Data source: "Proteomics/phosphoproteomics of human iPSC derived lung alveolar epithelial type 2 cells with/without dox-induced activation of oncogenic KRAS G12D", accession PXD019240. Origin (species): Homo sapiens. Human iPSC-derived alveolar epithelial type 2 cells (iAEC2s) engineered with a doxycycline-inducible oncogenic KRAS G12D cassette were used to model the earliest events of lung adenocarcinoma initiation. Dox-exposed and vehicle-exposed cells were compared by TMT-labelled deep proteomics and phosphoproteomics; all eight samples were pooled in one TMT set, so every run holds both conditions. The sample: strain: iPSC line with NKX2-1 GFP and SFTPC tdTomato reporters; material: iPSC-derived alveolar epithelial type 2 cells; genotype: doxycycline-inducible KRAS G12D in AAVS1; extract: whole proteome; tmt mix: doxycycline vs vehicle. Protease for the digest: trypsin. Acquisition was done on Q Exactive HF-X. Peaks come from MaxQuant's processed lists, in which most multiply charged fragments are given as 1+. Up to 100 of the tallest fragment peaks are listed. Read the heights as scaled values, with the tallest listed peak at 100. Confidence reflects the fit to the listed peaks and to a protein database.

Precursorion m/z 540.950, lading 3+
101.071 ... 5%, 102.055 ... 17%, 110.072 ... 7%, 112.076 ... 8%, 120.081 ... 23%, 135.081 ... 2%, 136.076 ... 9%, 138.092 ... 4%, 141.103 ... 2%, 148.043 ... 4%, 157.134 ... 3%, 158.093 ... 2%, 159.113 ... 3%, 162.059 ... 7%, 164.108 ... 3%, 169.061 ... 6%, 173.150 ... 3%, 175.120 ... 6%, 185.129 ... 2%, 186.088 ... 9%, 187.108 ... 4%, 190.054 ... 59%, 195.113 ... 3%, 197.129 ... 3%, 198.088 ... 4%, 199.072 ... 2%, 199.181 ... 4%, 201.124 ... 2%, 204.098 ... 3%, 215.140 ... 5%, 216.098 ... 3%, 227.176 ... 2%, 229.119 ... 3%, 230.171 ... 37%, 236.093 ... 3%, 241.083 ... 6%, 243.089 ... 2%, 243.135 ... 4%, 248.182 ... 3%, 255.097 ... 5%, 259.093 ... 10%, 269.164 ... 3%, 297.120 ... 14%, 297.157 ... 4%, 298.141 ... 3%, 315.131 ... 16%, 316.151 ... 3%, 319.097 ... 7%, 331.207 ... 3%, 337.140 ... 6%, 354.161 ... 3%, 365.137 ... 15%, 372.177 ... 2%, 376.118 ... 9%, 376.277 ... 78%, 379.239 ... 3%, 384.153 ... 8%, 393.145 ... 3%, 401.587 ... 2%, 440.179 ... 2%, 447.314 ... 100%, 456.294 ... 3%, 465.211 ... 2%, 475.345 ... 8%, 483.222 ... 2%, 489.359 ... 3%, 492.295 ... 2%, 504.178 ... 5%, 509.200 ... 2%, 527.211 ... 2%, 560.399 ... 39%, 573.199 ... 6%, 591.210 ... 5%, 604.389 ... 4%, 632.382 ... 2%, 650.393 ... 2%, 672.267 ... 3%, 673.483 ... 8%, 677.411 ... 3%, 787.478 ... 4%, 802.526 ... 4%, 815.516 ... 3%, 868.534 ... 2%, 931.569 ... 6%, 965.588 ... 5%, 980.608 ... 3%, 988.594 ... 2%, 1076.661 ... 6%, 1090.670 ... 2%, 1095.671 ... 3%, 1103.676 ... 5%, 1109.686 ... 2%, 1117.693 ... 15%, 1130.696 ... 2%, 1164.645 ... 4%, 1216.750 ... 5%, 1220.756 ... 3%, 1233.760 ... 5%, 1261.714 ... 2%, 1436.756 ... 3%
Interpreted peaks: y1 +K[TMT6plex] at 376.277, y2 +A at 447.314, y3 +L at 560.399, y4 +L at 673.483, y5 +E at 802.526, y6 +E at 931.569, b1 +[Acetyl]-M[Oxidation] at 190.054, b2 +E at 319.097, b3 +G at 376.118, b4 +Q at 504.178, b5 +S at 591.210, b2-CH4SO at 255.097, b4-CH4SO at 440.179, b5-CH4SO at 527.211, b5-H2O at 573.199, b6-H2O at 672.267, a1 at 162.059, int LA-CO at 157.134, int GQ-CO at 158.093, int SV-CO at 159.113, int LA at 185.129, int GQ at 186.088, int SV at 187.108, int QS-H2O at 198.088, int LL-CO at 199.181, int VE-CO at 201.124, int EL-CO at 215.140, int QS at 216.098, int LL at 227.176, int VE at 229.119, int EE-H2O at 241.083, int EL at 243.135, int EE at 259.093, int EGQ-H2O at 297.120, int SVE-H2O at 298.141, int EGQ at 315.131, int SVE at 316.151, int EEL at 372.177, immonium Q at 101.071, immonium E at 102.055, intact tag at 230.171
Best candidate: [Acetyl]-M[Oxidation]EGQSVEELLAK[TMT6plex] 99%
Modified residues: acetylation on the N-terminus, oxidation on M1 and a TMT 6/10/11-plex tag on K12; Formula: C66[13C]4H118N15[15N]O25S; Calculated mass: 1619.8279 Da; Source protein: Ribosome biogenesis regulatory protein homolog (RRS1, Q15050); Species: Homo sapiens; Order taken from the database: none